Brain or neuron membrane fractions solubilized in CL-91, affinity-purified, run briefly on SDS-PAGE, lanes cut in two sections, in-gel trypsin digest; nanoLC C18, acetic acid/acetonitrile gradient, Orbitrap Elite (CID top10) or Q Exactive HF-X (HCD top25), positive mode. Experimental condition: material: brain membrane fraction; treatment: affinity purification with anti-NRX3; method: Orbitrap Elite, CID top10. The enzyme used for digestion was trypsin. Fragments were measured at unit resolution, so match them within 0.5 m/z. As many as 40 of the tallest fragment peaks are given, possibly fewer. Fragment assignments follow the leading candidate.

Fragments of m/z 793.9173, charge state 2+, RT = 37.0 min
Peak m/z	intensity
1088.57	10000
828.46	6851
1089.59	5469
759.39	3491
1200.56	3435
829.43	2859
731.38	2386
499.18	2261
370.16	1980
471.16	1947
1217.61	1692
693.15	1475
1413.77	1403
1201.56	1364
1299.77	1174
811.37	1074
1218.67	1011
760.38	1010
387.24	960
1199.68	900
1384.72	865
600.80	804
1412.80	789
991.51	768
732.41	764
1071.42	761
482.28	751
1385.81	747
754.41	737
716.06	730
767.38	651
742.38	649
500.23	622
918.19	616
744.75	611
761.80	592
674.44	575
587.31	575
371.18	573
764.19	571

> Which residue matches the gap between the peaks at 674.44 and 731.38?
The match is glycine (G): gap 56.94, residue mass 57.02.

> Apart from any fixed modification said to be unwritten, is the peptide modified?
None to report.

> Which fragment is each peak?
y3 (387.24); y5 (587.31); y6 (674.44); y7 (731.38); y8 (828.46); y9 (991.51); y10 (1088.57); y11 (1217.61); y13++ (716.06); b4 (370.16); b5 (499.18); b7 (759.39); b11 (1071.42); b12 (1200.56); b13 (1299.77); y8-NH3 (811.37); y11-H2O (1199.68); y13-NH3 (1413.77); b5-NH3 (482.28); b7-NH3 (742.38); a5 (471.16); a14 (1384.72); b4 isotope (371.18); b5 isotope (500.23); y7 isotope (732.41); b7 isotope (760.38); y8 isotope (829.43); y10 isotope (1089.59); b12 isotope (1201.56); y11 isotope (1218.67)

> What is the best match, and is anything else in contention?
VGGREPYPGSAEVIR
Confidence in the match: 99%

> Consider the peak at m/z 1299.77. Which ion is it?
You are looking at b13 at m/z 1299.77, which corresponds to the first 13 residues (VGGREPYPGSAEV), charge 1+.